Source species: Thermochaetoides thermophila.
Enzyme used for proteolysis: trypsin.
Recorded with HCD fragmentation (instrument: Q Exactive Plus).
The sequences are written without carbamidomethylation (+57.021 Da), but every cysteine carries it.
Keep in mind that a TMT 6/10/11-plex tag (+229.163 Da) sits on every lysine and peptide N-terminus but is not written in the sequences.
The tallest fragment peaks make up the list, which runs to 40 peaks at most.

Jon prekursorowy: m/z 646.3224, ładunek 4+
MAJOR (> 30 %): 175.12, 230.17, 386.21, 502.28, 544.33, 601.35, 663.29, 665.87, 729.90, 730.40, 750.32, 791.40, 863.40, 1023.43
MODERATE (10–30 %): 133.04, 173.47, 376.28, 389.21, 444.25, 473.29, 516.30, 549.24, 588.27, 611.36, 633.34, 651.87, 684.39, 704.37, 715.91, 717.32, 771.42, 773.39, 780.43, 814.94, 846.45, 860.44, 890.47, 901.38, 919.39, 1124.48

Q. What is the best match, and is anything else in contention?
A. SGQLDKNEQTCLSNCVDR
Assignment confidence: 99%

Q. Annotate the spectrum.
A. 175.12: y1, 389.21: y3, 549.24: y4, 663.29: y5, 750.32: y6, 863.40: y7, 1023.43: y8, 1124.48: y9, 502.28: b3, 730.40: b5, 544.33: b6(2+), 601.35: b7(2+), 665.87: b8(2+), 729.90: b9(2+), 780.43: b10(2+), 860.44: b11(2+), 771.42: b10-18(2+), 473.29: DK internal, 133.04: imm(C(cam)), 230.17: cleaved tag

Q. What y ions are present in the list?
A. y1, y3, y4, y5, y6, y7, y8 and y9.

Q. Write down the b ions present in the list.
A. b3, b5, b6, b7, b8, b9, b10 and b11.

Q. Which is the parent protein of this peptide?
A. Mitochondrial import inner membrane translocase subunit (CTHT_0023640, G0S506, Chaetomium thermophilum), residues 59 to 76.

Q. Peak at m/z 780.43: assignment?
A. For m/z 780.43, the assignment is b10(2+): the first 10 residues (SGQLDKNEQT), charge 2+.